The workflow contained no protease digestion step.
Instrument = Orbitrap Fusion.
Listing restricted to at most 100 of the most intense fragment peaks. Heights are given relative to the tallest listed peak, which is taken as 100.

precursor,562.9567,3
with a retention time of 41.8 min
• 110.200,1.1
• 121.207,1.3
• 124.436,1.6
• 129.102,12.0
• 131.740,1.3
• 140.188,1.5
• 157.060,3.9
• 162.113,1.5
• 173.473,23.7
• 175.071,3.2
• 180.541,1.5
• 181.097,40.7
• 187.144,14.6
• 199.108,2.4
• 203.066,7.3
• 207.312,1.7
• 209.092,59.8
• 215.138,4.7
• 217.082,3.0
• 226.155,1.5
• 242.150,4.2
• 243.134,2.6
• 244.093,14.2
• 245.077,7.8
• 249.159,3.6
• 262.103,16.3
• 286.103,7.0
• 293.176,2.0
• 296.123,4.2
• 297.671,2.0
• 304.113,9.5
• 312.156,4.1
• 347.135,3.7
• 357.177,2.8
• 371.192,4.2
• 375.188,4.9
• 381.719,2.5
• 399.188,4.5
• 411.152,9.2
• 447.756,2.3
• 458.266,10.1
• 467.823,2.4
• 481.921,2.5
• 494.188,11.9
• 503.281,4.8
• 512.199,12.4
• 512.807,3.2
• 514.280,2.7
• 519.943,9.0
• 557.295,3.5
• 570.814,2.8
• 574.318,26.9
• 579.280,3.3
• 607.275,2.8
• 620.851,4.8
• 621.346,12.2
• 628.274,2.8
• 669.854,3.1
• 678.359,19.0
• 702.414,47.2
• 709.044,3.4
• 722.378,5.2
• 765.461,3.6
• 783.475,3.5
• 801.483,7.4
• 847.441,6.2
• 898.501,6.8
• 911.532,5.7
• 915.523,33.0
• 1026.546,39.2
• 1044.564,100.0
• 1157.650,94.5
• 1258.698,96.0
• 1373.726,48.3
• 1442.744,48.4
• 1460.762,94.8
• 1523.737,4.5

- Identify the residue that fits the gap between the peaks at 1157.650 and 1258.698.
  The residue mass of threonine (T) is 101.048, which matches the gap of 101.048.

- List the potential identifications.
  EPSDTIENVKAKIQD
Estimated probability: 0.99
Runners-up: none

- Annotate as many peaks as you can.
  y9 at 1044.564; y11 at 1258.698; y13 at 1460.762; y10 at 1157.650; b2-H2O at 209.092; y13-H2O at 1442.744; y12 at 1373.726; y6 at 702.414; y8 at 915.523; y5 at 574.318; y12-H2O++ at 678.359; y2 at 262.103; internal TI-CO at 187.144; y2-H2O at 244.093; b5-H2O at 512.199; y8++ at 458.266; internal SDT at 304.113; b4-H2O at 411.152; y14+++ at 519.943; y2-NH3 at 245.077; y7 at 801.483; internal SD at 203.066; internal SDT-H2O at 286.103; y8-NH3 at 898.501; y3 at 375.188; y11-H2O++ at 620.851; y4 at 503.281; internal TI at 215.138; internal IQ at 242.150; b3-H2O at 296.123; y7-H2O at 783.475; y5-NH3 at 557.295; internal SD-CO at 175.071; internal DT at 217.082; y10-NH3++ at 570.814; y3-H2O at 357.177; internal IE at 243.134; a2 at 199.108